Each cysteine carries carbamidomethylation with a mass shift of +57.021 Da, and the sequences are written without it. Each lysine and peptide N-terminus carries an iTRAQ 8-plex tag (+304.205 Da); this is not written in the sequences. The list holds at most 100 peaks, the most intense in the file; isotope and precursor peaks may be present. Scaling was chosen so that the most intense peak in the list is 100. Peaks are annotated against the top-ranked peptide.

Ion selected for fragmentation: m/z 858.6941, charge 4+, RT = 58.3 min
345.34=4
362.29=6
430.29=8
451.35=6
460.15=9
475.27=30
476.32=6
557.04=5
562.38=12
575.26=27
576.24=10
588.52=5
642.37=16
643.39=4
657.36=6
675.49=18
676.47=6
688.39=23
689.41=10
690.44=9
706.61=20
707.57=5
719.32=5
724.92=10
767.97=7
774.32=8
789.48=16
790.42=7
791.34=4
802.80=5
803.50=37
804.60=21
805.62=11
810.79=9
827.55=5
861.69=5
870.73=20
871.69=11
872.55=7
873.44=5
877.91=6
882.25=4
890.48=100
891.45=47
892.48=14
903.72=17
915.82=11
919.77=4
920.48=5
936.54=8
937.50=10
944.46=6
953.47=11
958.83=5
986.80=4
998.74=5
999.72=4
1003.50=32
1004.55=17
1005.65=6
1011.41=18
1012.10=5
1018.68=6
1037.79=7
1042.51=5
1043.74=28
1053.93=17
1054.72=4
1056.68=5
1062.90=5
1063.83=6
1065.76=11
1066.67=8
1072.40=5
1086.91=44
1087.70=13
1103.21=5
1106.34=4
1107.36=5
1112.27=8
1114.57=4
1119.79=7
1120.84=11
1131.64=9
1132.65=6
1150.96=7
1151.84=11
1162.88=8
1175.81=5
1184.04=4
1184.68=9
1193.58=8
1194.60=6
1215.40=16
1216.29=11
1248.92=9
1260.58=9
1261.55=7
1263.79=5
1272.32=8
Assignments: 345.34 y3 +AVR, 460.15 y4 +D, 575.26 y5 +D, 688.39 y6 +I, 803.50 y7 +D, 890.48 y8 +S, 1003.50 y9 +I, 1131.64 y10 +Q, 1260.58 y11 +E, 903.72 y13^2+ +LK, 1011.41 y15^2+ +SQ, 1248.92 y18^2+ +EQW[+31.9898], 362.29 b1 +G, 475.27 b2 +I, 562.38 b3 +S, 675.49 b4 +L, 789.48 b5 +N, 936.54 b6 +M[+15.9949], 1193.58 b8 +EQ, 870.73 b12^2+, 1086.91 b13^2+ +K, 1215.40 b15^2+ +EQ, 1114.57 y10-NH3, 476.32 b2 isotope, 576.24 y5 isotope, 676.47 b4 isotope, 689.41 y6 isotope, 790.42 b5 isotope, 804.60 y7 isotope, 891.45 y8 isotope, 1004.55 y9 isotope, 1132.65 y10 isotope, 1194.60 b8 isotope, 1261.55 y11 isotope
Candidates:
1. GISLNM[+15.9949]EQW[+31.9898]SQLKEQISDIDDAVR | 0.90
Precursor mass error: -0.8 ppm
Intensity explained: 55%
Backbone bonds with an ion: 19 of 23
Protein match: Activated RNA polymerase II transcriptional coactivator p15 (Sub1, Q63396)
Protein positions: 102-125
Order not fixed by the main ion series: E7-Q8, S10-Q11, A22-R24

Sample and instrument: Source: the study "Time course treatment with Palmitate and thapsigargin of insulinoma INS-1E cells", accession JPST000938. Taxonomy: Rattus rattus. Peptides were produced with trypsin as the protease. MS/MS on LTQ Orbitrap Velos, fragmentation by CID. The fragment scans are low resolution (about ±0.5 m/z).